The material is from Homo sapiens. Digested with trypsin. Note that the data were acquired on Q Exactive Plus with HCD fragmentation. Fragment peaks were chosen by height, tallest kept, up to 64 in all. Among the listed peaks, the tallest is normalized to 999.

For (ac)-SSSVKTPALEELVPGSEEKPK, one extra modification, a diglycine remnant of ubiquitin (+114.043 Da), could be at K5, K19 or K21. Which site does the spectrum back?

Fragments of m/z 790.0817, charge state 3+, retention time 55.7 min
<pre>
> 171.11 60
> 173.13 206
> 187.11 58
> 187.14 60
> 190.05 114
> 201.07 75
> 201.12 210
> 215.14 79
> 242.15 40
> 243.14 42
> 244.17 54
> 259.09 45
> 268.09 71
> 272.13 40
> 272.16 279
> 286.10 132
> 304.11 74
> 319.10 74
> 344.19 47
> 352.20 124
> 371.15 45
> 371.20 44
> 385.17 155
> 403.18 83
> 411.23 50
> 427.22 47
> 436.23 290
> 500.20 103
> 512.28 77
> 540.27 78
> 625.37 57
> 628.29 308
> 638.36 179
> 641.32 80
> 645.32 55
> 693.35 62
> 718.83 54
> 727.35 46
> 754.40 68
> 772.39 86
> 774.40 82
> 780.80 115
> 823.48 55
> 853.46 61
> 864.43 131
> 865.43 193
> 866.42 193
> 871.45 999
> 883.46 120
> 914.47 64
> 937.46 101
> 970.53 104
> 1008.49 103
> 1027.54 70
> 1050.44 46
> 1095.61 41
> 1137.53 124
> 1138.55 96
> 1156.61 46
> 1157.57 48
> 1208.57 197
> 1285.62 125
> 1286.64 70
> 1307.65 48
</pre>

It is on K5, making the peptide (ac)-SSSVK(gg)TPALEELVPGSEEKPK. The evidence from y8 2+ at 436.23, y8 at 871.45 and b11 at 1285.62 fits K5 and not K19. Placement on K5 fits y8 2+ at 436.23, y8 at 871.45 and b11 at 1285.62; placement on K21 does not.

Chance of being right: 0.99
Peak annotations: {"244.17": "y2 +PK", "774.40": "y7", "871.45": "y8 +P", "436.23": "y8 2+", "970.53": "y9 +V", "304.11": "b3 +(ac)-SSS", "403.18": "b4 +V", "645.32": "b5 +K(gg)", "914.47": "b8 +TPA", "1027.54": "b9 +L", "1285.62": "b11 +EE", "242.15": "y4-H2O 2+", "427.22": "y8-H2O 2+", "754.40": "y14-H2O 2+", "853.46": "y16-H2O 2+", "286.10": "b3-H2O", "385.17": "b4-H2O", "628.29": "b5-NH3", "187.11": "SV internal", "215.14": "LE-CO internal", "243.14": "LE internal", "259.09": "EE internal", "344.19": "K(gg)T internal", "411.23": "PALE internal", "500.20": "PGSEE internal", "540.27": "PALEE internal"}